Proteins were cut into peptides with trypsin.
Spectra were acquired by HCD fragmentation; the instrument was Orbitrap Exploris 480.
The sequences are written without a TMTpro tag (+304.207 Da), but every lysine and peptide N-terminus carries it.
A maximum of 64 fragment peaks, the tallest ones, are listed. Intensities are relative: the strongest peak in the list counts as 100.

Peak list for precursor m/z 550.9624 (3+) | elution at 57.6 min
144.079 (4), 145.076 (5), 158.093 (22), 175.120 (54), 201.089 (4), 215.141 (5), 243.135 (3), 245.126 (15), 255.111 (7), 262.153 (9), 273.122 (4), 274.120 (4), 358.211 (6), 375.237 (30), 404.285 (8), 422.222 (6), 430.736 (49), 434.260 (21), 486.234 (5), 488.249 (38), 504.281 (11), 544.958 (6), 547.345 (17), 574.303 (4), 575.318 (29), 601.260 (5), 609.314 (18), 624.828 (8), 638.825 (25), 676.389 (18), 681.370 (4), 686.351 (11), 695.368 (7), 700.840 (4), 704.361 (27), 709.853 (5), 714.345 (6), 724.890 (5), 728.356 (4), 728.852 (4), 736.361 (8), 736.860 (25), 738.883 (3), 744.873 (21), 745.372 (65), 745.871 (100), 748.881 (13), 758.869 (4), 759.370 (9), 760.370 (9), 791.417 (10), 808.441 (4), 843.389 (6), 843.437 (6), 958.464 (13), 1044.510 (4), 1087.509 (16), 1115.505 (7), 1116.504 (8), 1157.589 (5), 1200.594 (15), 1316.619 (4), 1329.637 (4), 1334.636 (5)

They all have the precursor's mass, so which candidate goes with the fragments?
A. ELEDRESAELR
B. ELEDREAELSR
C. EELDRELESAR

Answer: B, ELEDREAELSR. b and y ions matched in the spectrum: 11 for A, 17 for B and 10 for C.

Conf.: near certain, 99%
Fragment assignments: {"y1": 175.120, "y7²⁺": 430.736, "y8²⁺": 488.249, "y3": 375.237, "y5": 575.318, "y6": 704.361, "b8²⁺": 638.825, "y1-NH3": 158.093, "b1": 434.260, "y10²⁺": 609.314, "b3": 676.389, "b2": 547.345, "y9-NH3": 1087.509, "y2-NH3": 245.126, "y10-NH3": 1200.594, "y8-NH3": 958.464, "y4": 504.281, "y6-H2O": 686.351, "b4": 791.417, "y2": 262.153, "b9²⁺": 695.368, "y7-NH3": 843.437, "y7-NH3²⁺": 422.222, "precursor-H2O³⁺": 544.958, "y3-NH3": 358.211, "REAE internal": 486.234, "LE-CO internal": 215.141, "EA internal": 201.089, "b7²⁺": 574.303, "b10²⁺": 738.883, "LE internal": 243.135}